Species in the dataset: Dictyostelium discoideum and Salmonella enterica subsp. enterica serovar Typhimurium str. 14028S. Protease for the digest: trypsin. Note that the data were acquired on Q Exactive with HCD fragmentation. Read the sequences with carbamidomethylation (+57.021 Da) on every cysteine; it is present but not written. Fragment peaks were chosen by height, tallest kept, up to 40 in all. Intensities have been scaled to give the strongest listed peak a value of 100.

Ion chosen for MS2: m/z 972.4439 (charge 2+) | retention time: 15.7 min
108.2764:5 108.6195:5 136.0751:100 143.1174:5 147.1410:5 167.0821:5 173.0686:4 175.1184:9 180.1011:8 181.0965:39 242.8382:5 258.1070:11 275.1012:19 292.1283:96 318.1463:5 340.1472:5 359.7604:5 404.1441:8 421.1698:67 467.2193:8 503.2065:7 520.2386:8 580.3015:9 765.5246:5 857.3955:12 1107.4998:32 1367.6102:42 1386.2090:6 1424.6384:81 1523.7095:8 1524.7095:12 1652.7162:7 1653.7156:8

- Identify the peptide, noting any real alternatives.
  YQEVGPYSYNYIYER, 99%

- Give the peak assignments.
  imm Y: 136.08
y1: 175.12
int. QE: 258.11
b2-NH3: 275.10
b2: 292.13
b3-NH3: 404.14
b3: 421.17
y3: 467.22
b4-NH3: 503.21
b4: 520.24
y4: 580.30
y6: 857.40
y8: 1107.50
y10: 1367.61
y11: 1424.64
y12: 1523.71
y12 13C: 1524.71